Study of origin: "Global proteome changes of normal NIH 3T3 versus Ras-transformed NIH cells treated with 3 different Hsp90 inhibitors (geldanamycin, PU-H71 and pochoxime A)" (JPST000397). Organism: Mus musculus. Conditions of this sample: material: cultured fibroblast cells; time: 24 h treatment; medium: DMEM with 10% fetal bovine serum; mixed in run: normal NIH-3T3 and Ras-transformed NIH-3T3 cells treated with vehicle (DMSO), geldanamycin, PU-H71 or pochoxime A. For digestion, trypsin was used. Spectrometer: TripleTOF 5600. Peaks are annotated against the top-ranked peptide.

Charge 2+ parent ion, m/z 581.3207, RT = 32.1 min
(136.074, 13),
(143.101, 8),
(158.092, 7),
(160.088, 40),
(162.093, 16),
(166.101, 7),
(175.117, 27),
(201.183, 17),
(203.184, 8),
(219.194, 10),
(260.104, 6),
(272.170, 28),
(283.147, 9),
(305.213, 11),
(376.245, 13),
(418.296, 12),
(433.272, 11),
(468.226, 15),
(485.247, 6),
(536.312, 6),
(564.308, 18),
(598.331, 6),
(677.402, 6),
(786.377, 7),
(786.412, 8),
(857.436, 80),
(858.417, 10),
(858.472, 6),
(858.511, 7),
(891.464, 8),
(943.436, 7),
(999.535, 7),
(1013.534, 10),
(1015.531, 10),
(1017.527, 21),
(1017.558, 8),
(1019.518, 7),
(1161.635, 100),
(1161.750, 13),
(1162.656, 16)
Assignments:
136.074	Imm-Y
158.092	y1-NH3
175.117	y1
305.213	intact tag
376.245	b1
433.272	b2
468.226	y3-NH3
485.247	y3
536.312	a3
564.308	b3
598.331	y4
677.402	b4
786.412	y6
1161.635	p
Peptide: [iTRAQ8plex]-AGMIFYR, probability 0.98
Molecular formula: C47[13C]7H84N13[15N]O12S
Precursor mass error: -4.3 ppm
Intensity explained: 40%
Bond coverage: 5 of 6
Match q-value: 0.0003
Protein: Serine hydroxymethyltransferase, cytosolic (Shmt1, P50431)
Residues: 258-264
Organism: Mus musculus
Neutral mass: 1160.627 Da
Stretches of unproven order: F5-Y6